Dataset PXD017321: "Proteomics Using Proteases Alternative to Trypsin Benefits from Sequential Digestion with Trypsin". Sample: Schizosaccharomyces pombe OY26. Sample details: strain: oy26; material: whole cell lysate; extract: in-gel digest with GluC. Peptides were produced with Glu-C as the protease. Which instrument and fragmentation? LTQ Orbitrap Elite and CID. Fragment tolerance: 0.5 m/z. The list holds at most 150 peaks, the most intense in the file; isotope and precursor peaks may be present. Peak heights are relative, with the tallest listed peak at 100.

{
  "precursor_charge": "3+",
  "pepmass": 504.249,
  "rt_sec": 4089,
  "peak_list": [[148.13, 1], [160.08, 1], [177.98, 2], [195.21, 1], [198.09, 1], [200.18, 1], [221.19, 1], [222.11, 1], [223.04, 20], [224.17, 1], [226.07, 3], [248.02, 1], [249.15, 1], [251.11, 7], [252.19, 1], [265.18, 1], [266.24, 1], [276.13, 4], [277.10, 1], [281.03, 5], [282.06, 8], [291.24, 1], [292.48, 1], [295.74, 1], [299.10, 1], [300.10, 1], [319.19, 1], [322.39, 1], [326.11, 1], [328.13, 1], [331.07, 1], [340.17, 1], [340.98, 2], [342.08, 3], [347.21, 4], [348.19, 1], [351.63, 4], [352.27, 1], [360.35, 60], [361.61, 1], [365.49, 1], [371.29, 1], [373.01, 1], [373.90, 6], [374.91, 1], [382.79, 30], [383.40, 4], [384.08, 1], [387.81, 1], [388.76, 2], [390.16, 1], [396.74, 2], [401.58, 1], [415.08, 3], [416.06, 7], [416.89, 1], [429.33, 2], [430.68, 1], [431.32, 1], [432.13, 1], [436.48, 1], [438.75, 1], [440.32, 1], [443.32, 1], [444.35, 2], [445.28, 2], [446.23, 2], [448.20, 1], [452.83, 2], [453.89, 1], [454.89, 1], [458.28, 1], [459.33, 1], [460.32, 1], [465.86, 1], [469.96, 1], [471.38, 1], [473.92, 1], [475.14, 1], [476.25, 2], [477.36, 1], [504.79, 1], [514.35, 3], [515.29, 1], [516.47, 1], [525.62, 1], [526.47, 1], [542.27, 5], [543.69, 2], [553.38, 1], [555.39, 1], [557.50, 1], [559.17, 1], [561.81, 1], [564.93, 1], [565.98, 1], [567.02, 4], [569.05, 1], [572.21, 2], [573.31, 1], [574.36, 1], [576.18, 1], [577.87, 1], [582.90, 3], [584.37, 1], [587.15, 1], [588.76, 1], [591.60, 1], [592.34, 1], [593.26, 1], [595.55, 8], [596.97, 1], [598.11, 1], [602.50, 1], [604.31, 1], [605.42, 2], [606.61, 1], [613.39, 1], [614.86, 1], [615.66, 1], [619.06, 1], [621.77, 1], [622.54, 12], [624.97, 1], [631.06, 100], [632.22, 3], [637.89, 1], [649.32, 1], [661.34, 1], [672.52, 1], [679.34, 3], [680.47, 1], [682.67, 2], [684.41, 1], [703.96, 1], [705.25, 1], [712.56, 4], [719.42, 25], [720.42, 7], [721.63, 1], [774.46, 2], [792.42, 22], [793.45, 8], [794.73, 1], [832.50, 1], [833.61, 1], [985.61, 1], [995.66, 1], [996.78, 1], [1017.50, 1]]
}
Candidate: SYAGHYIPQFAKE
Match probability: 99%
Competing matches: none found
Theoretical neutral mass: 1509.7252 Da | Explained intensity: 62% | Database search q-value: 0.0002 | Taxon: Schizosaccharomyces pombe | Residues whose order the peaks leave open: H5-Y6, P8-F10, K12-E13
Peak labels: 223.04 = a2 | 251.11 = b2 | 276.13 = y2 | 347.21 = y3 | 360.35 = y6^2+ | 396.74 = b7^2+ | 476.25 = y4-H2O | 477.36 = y4-H2O iso1 | 567.02 = y9^2+ | 582.90 = b10^2+ | 595.55 = y10^2+ | 622.54 = y5 or y11-NH3^2+ | 631.06 = y11^2+ | 679.34 = b6 | 680.47 = b6 iso1 | 712.56 = y12^2+ | 719.42 = y6 | 720.42 = y6 iso1 | 792.42 = b7 | 793.45 = b7 iso1